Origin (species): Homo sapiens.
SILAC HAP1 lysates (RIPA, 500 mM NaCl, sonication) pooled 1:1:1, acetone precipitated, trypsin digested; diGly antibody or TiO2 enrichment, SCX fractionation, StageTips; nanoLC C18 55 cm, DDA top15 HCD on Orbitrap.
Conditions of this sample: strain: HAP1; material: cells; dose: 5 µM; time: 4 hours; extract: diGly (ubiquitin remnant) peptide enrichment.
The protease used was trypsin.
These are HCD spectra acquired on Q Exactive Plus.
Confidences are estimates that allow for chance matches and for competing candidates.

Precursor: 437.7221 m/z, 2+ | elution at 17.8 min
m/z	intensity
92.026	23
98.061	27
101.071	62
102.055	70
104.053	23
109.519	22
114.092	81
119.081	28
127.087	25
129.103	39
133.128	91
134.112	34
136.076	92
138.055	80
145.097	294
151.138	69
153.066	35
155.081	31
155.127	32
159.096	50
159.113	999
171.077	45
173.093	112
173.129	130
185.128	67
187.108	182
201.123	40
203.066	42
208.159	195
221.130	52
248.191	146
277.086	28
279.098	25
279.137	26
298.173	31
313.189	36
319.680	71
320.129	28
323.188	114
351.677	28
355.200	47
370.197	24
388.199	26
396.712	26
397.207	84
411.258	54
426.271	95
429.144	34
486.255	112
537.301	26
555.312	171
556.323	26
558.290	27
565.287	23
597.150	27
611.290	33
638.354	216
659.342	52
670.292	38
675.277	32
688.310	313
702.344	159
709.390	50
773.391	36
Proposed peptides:
  TAM[+15.9949]ELQR[+10.0083] | 99%
Formula: C28[13C]6H61N7[15N]4O13S
Theoretical neutral mass: 873.4254 Da
Precursor mass error: +4.9 ppm
Share of listed intensity explained: 30%
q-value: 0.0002
Observed mass: 873.430 Da
Peak identities:
Imm-Q: 101.071
Imm-E: 102.055
Imm-M: 104.053
a2: 145.097
b2-H2O: 155.081
b2: 173.093
y1: 185.128
y2: 313.189
y5-CH4SO^2: 319.680
b3: 320.129
y5^2: 351.677
y3: 426.271
y4-H2O: 537.301
y4: 555.312
y5-CH4SO: 638.354
y5: 702.344
y6-CH4SO: 709.390
y6: 773.391